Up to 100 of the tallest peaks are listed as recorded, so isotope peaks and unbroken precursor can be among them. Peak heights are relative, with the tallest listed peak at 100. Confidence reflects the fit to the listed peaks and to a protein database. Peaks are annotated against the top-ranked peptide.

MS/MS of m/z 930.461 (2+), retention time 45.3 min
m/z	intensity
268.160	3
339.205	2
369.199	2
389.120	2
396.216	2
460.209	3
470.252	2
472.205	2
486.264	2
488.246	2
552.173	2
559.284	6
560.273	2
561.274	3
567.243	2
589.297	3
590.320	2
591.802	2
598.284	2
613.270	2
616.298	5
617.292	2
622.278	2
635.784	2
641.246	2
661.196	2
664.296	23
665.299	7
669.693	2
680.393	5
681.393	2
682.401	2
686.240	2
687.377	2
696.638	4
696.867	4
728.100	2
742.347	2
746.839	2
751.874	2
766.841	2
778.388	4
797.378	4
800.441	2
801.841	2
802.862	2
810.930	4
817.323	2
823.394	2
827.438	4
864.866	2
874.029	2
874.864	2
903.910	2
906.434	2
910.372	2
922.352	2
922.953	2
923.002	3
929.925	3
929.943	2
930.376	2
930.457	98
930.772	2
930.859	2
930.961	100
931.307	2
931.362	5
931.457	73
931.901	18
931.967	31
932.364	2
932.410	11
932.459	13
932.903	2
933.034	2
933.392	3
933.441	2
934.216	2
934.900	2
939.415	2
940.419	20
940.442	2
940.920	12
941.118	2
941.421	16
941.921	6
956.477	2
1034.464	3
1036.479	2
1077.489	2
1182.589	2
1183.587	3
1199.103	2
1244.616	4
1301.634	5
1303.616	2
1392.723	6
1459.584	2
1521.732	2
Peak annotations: b3 (268.16) | b4 (339.21) | b5 (396.22) | b6 (559.28) | y4 (567.24) | b7-H2O (598.28) | b7 (616.30) | y5 (664.30) | y5 iso1 (665.30) | parent++ (930.46) | parent++ iso1 (930.96) | parent++ iso2 (931.46) | parent++ iso3 (931.97) | y8 (1034.46) | y10 (1244.62) | y11 (1301.63) | y13 (1521.73)
Best candidate: PAVAGYGPIEQLPDYNR (prob. 80%)
Observed mass: 1858.907 Da

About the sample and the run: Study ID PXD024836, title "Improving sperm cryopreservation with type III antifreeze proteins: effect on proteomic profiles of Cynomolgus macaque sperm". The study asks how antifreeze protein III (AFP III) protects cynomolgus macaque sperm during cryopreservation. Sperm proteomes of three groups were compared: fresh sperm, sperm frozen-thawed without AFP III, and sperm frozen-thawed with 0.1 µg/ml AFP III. Experimental condition: organism: Macaca fascicularis; material: sperm. Digestion protease: trypsin. These spectra were measured on timsTOF Pro.